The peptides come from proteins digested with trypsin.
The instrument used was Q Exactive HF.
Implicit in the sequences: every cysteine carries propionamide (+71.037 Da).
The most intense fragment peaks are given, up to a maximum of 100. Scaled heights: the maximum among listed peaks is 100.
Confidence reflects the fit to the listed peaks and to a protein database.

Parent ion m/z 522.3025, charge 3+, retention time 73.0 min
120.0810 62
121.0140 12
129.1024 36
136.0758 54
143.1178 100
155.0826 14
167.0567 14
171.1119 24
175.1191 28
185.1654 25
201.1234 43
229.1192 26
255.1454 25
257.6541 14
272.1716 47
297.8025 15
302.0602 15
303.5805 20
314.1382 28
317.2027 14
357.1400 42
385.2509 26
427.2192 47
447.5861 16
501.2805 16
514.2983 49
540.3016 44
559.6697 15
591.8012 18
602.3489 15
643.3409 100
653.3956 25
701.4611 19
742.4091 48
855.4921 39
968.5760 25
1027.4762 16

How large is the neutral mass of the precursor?
The m/z less the proton mass (1.00728), all multiplied by 3, is 1563.886 Da.

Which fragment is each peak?
175.1191 → y1
272.1716 → y2
514.2983 → y4
257.6541 → y4^2
643.3409 → y5
742.4091 → y6
855.4921 → y7
968.5760 → y8
171.1119 → b2
255.1454 → y2-NH3
143.1178 → a2
201.1234 → internal VE-CO
229.1192 → internal VE
427.2192 → internal PSEL
540.3016 → internal PSELL

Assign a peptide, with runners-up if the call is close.
AVPSELLLVEEIPR (almost certain)

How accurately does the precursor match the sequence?
The computed m/z is 522.3030; the error is therefore -1.0 ppm.

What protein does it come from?
Malonate--CoA ligase ACSF3, mitochondrial (ACSF3, Q58DN7), residues 545 to 558.

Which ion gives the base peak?
m/z 143.1178 is labelled a2, which refers to the first 2 residues (AV), charge 1+, minus CO.